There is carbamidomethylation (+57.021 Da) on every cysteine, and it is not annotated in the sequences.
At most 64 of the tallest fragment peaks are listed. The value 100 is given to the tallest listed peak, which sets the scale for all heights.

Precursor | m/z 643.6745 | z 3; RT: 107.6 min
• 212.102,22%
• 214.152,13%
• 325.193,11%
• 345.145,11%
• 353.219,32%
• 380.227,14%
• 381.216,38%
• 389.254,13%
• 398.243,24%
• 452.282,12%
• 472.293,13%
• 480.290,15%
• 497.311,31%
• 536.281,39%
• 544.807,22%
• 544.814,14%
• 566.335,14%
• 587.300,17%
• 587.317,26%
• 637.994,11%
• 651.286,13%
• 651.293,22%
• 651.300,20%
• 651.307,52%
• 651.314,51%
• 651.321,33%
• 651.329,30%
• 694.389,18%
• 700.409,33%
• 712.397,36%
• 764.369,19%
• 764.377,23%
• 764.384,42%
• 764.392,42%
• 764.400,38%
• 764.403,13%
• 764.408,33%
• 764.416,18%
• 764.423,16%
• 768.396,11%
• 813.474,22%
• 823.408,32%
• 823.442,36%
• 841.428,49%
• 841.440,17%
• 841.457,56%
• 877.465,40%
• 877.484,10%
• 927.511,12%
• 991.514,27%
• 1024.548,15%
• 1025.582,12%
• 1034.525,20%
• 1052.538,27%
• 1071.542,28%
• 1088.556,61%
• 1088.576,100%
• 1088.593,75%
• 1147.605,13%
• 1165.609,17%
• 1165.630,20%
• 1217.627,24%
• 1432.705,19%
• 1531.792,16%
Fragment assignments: [(212.102, "int. PN"), (214.152, "a2"), (380.227, "b4-H2O"), (381.216, "b4-NH3"), (389.254, "y3"), (398.243, "b4"), (480.290, "b5-NH3"), (497.311, "b5"), (536.281, "y4"), (566.335, "b6-H2O"), (587.317, "y5-CH4SO"), (637.994, "prec-NH3+++"), (651.314, "y5"), (694.389, "b7-H2O"), (712.397, "b7"), (764.400, "y6"), (823.442, "b8-H2O"), (841.440, "b8"), (877.484, "y7"), (991.514, "y8"), (1024.548, "a10"), (1034.525, "b10-H2O"), (1052.538, "b10"), (1071.542, "y9-NH3"), (1088.576, "y9"), (1147.605, "b11-H2O"), (1165.630, "b11"), (1217.627, "y10"), (1432.705, "y12"), (1531.792, "y13")]
Proposed peptide: QIGVVSQEPNLLDM(ox)TLR
Confidence: 0.99
Mods: oxidation on M14; Formula: C82H141N23O28S; Theoretical neutral mass: 1928.0037 Da; Error: -1.1 ppm; Cleavages seen: 10 of 16; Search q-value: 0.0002; Protein match: Multidrug resistance protein 2 (D915_007347, A0A4E0RJS6); Residues: 1095-1111; Observed mass: 1928.002 Da

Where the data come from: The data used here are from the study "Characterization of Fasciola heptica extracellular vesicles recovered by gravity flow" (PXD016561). The sample was taken from Fasciola hepatica. The sample: material: extracellular vesicles from excretory-secretory products; time: adult stage, 5 h culture; extract: gravity flow dialysis isolation. enzyme=trypsin.